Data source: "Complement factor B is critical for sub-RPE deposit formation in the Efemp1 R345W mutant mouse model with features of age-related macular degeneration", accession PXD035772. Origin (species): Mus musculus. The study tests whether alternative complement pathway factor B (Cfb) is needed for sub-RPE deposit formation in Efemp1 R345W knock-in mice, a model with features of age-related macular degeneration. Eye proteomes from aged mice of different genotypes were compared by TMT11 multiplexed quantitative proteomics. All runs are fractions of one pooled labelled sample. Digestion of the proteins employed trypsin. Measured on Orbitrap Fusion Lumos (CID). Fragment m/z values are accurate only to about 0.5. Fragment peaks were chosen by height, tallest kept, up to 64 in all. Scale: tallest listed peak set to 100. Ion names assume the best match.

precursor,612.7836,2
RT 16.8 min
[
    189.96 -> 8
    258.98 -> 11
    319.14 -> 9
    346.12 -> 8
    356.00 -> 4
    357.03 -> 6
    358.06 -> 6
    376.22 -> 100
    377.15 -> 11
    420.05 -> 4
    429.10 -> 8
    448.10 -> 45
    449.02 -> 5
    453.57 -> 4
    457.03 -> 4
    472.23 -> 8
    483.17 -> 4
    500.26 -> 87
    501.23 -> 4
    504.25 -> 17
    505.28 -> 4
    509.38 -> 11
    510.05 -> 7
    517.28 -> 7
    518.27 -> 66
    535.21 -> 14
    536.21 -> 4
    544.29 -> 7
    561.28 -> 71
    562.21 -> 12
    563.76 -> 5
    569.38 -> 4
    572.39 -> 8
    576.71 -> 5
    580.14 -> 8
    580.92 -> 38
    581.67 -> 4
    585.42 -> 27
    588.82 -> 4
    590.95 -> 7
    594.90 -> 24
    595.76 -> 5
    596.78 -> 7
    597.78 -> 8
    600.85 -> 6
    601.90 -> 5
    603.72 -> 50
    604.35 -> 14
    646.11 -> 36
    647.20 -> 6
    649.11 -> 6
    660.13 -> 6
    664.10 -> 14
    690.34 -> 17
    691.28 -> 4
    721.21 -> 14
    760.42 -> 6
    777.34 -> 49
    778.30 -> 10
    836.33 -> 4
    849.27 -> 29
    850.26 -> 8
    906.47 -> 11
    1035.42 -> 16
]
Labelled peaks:
b1: 189.96
b2: 319.14
y4++: 346.12
y1: 376.22
y1 M+1: 377.15
a3: 420.05
b3: 448.10
b3 M+1: 449.02
y2: 504.25
y2 M+1: 505.28
y7-H2O++: 509.38
y7++: 518.27
b4: 535.21
b4 M+1: 536.21
y3-NH3: 544.29
y3: 561.28
y3 M+1: 562.21
p-H2O++: 603.72
b5-H2O: 646.11
b5-H2O M+1: 647.20
b5: 664.10
y4: 690.34
y4 M+1: 691.28
b6: 721.21
y5-NH3: 760.42
y5: 777.34
y5 M+1: 778.30
b7: 849.27
b7 M+1: 850.26
y6: 906.47
y7: 1035.42
Interpretation: [Acetyl]-M[Oxidation]EESEGQK[TMT6plex]
Match probability: 0.99
Modifications: acetylation on the N-terminus, oxidation on M1 and a TMT 6/10/11-plex tag on K8; Matched intensity: 65%; Backbone bonds with an ion: 7 of 7; Order taken from the database: none